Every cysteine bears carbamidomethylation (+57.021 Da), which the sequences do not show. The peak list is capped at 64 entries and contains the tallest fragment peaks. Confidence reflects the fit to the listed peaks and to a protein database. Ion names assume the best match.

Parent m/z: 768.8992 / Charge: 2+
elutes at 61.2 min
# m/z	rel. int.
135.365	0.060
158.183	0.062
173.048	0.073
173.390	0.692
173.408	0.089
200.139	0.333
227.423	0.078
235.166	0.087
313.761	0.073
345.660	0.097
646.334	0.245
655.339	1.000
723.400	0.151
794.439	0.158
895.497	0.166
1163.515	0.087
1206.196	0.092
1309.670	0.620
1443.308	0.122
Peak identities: nothing assigned
Call: unassigned
Measured neutral mass: 1535.784 Da

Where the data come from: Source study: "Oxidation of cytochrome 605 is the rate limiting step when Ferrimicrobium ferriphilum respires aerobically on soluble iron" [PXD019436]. Sampled organism(s): Ferrimicrobium acidiphilum DSM 19497. Conditions of this sample: run type: fraction series; strain: DSM 19497; material: cells; fraction: basic reverse phase fraction 07. The digestion used trypsin. Run on Orbitrap Fusion, fragmented with HCD.